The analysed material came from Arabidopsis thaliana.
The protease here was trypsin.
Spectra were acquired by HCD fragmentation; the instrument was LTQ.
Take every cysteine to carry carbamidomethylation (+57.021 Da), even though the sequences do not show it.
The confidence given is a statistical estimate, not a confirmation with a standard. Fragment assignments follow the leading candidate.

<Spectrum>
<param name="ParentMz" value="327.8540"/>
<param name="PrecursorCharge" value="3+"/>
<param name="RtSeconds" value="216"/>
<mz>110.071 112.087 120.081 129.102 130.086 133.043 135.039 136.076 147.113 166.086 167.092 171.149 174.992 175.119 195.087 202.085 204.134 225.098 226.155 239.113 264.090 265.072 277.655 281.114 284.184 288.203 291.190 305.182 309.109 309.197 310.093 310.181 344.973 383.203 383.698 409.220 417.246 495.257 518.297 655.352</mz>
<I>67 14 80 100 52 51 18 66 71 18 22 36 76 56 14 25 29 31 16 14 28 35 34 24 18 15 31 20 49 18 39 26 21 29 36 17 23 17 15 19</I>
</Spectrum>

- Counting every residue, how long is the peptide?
  It has 9 residues.

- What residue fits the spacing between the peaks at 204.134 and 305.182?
  Spacing 101.048 -> threonine (T), residue mass 101.048.

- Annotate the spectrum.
  110.071 (Imm-H) | 129.102 (y1-H2O) | 130.086 (y1-NH3) | 147.113 (y1) | 171.149 (a2) | 204.134 (y2) | 305.182 (y3) | 383.203 (y7-H2O^2+) | 383.698 (y7-NH3^2+) | 409.220 (b8-H2O^2+) | 518.297 (y5) | 655.352 (y6)

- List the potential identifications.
  VVQHNVTGK
Assignment confidence: secure, 99%